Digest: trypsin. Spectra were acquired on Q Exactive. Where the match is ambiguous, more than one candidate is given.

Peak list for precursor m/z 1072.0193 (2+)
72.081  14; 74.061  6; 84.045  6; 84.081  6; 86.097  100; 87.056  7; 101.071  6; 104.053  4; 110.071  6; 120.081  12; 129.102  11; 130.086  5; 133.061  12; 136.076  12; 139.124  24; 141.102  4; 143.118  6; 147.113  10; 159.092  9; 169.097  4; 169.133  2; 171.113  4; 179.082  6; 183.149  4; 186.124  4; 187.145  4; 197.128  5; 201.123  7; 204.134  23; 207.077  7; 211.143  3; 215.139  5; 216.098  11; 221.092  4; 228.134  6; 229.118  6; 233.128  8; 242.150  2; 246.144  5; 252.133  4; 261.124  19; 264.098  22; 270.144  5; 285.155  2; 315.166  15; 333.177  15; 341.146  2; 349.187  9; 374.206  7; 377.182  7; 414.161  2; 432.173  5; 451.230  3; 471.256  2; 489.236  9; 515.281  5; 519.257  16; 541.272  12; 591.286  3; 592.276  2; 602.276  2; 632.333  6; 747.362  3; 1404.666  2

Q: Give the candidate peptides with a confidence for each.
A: (carb)-YGINTTDIFQTVDLWEGK 0.90

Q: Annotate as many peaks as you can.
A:
m/z 86.097: imm L/I
m/z 204.134: y2
m/z 264.098: b2
m/z 519.257: y4
m/z 333.177: y3
m/z 315.166: y3-H2O
m/z 72.081: imm V
m/z 136.076: imm Y
m/z 120.081: imm F
m/z 216.098: internal NT
m/z 129.102: y1-H2O
m/z 147.113: y1
m/z 349.187: a3
m/z 159.092: imm W
m/z 201.123: internal TV
m/z 377.182: b3
m/z 207.077: b1
m/z 87.056: imm N
m/z 101.071: imm Q
m/z 143.118: internal GI-CO
m/z 84.081: imm K-NH3
m/z 179.082: a1
m/z 74.061: imm T
m/z 228.134: internal IN
m/z 229.118: internal DI
m/z 84.045: imm E-H2O
m/z 432.173: internal NTTD
m/z 130.086: y1-NH3
m/z 186.124: y2-H2O
m/z 171.113: internal GI
m/z 747.362: y6
m/z 285.155: internal GIN
m/z 592.276: b5

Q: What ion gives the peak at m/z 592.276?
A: m/z 592.276 represents b5, namely the first 5 residues (YGINT), charge 1+.